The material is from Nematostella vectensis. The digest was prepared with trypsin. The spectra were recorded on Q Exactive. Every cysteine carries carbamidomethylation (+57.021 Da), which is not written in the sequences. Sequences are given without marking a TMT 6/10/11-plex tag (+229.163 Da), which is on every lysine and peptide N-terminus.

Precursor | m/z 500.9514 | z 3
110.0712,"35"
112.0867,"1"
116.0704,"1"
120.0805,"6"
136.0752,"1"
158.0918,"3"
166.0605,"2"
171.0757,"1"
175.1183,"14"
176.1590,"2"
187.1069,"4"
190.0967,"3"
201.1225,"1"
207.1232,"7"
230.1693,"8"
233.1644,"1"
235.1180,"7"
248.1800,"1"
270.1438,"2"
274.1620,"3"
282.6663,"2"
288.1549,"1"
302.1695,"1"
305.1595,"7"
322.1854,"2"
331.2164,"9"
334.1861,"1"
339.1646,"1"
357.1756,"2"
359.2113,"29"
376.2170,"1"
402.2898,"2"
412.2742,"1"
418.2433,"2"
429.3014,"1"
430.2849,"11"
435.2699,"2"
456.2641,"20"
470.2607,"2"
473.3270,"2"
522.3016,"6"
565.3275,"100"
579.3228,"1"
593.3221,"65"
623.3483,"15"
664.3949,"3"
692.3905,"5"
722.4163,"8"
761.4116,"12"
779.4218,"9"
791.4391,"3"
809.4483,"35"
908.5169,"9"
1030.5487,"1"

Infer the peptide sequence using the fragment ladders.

The 3+ precursor at m/z 500.9514 corresponds to a neutral mass of 1499.832 Da.

Series: y; read from: C-terminus; start: water plus a proton (19.018):
y1 175.1183: +156.1005 = R
y2 322.1854: +147.0671 = F
y3 435.2699: +113.0845 = L/I
y4 522.3016: +87.0317 = S
y5 623.3483: +101.0467 = T
y6 722.4163: +99.0680 = V
y7 809.4483: +87.0320 = S
y8 908.5169: +99.0686 = V
Whole peptide (MH+) minus the last y ion: 592.32 = a gap that this step does not resolve

Reading the b ions from the N-terminus, with a proton (1.007) as the start:
b1 359.2113: +358.2040 = E with the terminal +229.16
b2 456.2641: +97.0528 = P
b3 593.3221: +137.0580 = H
b4 692.3905: +99.0684 = V
b5 779.4218: +87.0313 = S

Peptide: EPHVSVTSLFR | calculated mass: 1499.830 Da. Telling L from I takes more than these masses.

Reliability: 99%
Assigned peaks:
| m/z | ion |
|---|---|
| 175.12 | y1 |
| 322.19 | y2 |
| 435.27 | y3 |
| 522.30 | y4 |
| 623.35 | y5 |
| 722.42 | y6 |
| 809.45 | y7 |
| 908.52 | y8 |
| 359.21 | b1 |
| 456.26 | b2 |
| 593.32 | b3 |
| 692.39 | b4 |
| 779.42 | b5 |
| 158.09 | y1-NH3 |
| 305.16 | y2-NH3 |
| 418.24 | y3-NH3 |
| 791.44 | y7-H2O |
| 761.41 | b5-H2O |
| 331.22 | a1 |
| 565.33 | a3 |
| 664.39 | a4 |
| 187.11 | VS internal |
| 201.12 | VT internal |
| 207.12 | PH-CO internal |
| 235.12 | PH internal |
| 270.14 | SVT-H2O internal |
| 288.15 | SVT internal |
| 302.17 | TSL internal |
| 334.19 | PHV internal |
| 110.07 | immonium H |
| 112.09 | immonium R-NH3 |
| 120.08 | immonium F |
| 230.17 | intact tag |